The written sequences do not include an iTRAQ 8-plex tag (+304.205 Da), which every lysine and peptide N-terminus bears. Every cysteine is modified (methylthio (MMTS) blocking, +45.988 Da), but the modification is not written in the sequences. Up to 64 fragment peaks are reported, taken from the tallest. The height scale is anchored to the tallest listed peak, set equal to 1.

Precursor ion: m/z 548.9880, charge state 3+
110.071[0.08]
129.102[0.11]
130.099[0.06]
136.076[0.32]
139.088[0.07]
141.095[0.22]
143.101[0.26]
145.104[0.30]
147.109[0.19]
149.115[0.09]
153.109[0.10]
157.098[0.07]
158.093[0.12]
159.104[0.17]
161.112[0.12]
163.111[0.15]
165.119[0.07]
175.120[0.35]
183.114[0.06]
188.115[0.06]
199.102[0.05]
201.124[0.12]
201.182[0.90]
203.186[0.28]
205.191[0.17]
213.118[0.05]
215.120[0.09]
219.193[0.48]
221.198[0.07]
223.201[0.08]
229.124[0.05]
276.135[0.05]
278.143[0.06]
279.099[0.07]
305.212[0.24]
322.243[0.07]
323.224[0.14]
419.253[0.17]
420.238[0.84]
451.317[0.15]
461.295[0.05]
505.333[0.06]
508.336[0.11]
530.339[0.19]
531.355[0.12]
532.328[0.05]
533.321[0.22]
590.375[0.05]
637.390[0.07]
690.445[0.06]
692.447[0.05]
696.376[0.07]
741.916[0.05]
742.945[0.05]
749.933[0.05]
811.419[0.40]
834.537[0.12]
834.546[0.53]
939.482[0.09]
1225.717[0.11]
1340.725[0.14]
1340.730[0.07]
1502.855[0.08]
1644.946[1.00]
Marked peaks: 175.12 -> y1 +R | 834.55 -> y5 | 1225.72 -> y8 +LYD | 420.24 -> b1 +D | 533.32 -> b2 +L | 696.38 -> b3 +Y | 811.42 -> b4 +D | 939.48 -> b6 +AG | 158.09 -> y1-17 | 505.33 -> a2 | 1644.95 -> p | 136.08 -> imm(Y) | 305.21 -> tag ion
Suggested sequence: DLYDAGVKR [0.99]
Calculated monoisotopic mass: 1643.9456 Da
Precursor mass error: -2.1 ppm
Explained intensity: 40%
Bonds covered: 6 of 8
Observed mass: 1643.942 Da
Stretches of unproven order: A5-G6, V7-K8

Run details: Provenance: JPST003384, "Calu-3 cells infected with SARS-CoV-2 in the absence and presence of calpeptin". The sample was obtained from Homo sapiens. Sample conditions: strain: Calu-3; material: cells. The digesting enzyme was trypsin. Data were collected on TripleTOF 5600.